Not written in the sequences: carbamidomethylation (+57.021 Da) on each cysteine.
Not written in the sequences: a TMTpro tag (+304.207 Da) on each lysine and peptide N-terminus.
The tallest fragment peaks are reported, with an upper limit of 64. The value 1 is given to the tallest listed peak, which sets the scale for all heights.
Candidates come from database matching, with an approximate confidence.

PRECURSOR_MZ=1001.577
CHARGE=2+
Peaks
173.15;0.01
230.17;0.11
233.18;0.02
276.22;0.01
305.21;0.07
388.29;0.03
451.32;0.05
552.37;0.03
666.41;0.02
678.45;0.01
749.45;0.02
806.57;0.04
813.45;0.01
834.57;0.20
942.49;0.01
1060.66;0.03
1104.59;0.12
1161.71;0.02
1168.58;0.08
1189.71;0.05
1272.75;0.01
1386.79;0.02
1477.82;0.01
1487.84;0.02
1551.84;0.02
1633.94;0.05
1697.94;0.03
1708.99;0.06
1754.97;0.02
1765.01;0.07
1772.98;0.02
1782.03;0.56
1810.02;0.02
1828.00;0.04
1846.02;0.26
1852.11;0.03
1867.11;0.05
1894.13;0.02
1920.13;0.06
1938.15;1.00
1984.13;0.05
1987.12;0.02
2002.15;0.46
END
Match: PKPEEM[+15.9949]NTK - 0.90
Intensity explained: 33%
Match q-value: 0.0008
Neutral mass: 2001.139 Da
Residues whose order the peaks leave open: P1-K2, P3-E4
Ions assigned: 305.21 = tag ion, 451.32 = y1, 552.37 = y2, 666.41 = y3, 749.45 = y4-CH4SO, 806.57 = a2, 813.45 = y4, 834.57 = b2, 942.49 = y5, 1060.66 = b4, 1104.59 = y7-CH4SO, 1161.71 = a5, 1168.58 = y7, 1189.71 = b5, 1272.75 = b6-CH4SO, 1386.79 = b7-CH4SO, 1487.84 = b8-CH4SO, 1551.84 = b8, 2002.15 = parent

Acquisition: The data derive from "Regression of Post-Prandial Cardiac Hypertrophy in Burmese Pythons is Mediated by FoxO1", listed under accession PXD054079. This sample is of Python bivittatus origin. Recorded for this sample: material: heart ventricle tissue; mixed: pooled feeding timepoints (TMT multiplex). Digestion protease: trypsin. Measurements were performed with Q Exactive HF-X as the instrument. The software merged each recognised isotope cluster into one peak at charge 1.